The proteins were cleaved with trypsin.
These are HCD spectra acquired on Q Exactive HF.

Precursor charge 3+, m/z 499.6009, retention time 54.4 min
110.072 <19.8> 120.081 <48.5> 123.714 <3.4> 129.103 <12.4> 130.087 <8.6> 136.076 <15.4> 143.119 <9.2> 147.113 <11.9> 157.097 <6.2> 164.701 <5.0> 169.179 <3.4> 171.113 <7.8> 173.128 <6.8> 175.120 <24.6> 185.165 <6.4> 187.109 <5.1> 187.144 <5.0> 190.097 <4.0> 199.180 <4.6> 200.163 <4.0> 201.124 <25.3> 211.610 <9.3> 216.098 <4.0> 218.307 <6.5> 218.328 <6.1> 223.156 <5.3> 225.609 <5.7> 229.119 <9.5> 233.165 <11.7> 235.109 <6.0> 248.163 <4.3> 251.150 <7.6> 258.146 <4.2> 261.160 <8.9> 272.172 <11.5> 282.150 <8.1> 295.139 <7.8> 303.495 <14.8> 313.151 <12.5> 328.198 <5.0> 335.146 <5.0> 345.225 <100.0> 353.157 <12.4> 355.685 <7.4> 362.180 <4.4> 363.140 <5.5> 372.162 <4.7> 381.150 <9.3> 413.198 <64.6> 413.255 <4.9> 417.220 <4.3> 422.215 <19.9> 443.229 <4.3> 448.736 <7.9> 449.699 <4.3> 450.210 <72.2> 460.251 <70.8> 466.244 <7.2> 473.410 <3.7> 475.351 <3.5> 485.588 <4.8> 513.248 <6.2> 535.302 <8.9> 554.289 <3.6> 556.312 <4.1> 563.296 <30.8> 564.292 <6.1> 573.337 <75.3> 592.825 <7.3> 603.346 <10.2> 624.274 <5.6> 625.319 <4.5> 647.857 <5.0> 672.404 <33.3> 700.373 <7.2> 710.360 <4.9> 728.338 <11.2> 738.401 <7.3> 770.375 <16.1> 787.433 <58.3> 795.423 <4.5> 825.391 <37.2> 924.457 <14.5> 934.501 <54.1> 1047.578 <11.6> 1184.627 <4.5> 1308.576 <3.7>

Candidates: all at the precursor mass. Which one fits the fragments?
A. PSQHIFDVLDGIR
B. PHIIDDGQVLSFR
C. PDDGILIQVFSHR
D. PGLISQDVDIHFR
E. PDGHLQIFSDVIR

A, PSQHIFDVLDGIR.

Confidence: high, 99%
Peak labels:
y3 345.225
y5 573.337
b4 450.210
y4 460.251
b7^2 413.198
y7 787.433
y8 934.501
Imm-F 120.081
b7 825.391
y6 672.404
b5 563.296
int(LD-CO) 201.124
y1 175.120
a4 422.215
Imm-H 110.072
b8 924.457
b3 313.151
int(SQH) 353.157
int(IF-CO) 233.165
y9 1047.578
int(LD) 229.119
int(GI-CO) 143.119
a5 535.302
int(IF) 261.160
b5^2 282.150
b3-H2O 295.139
int(GI) 171.113
int(HI) 251.150
b6^2 355.685
y10^2 592.825
int(SQHI) 466.244
y12^2 700.373
a2 157.097
int(HIFD) 513.248
b4^2 225.609
int(HI-CO) 223.156
y3-NH3 328.198
int(SQH-H2O) 335.146
b6 710.360
y4-NH3 443.229
y5-NH3 556.312
int(SQ) 216.098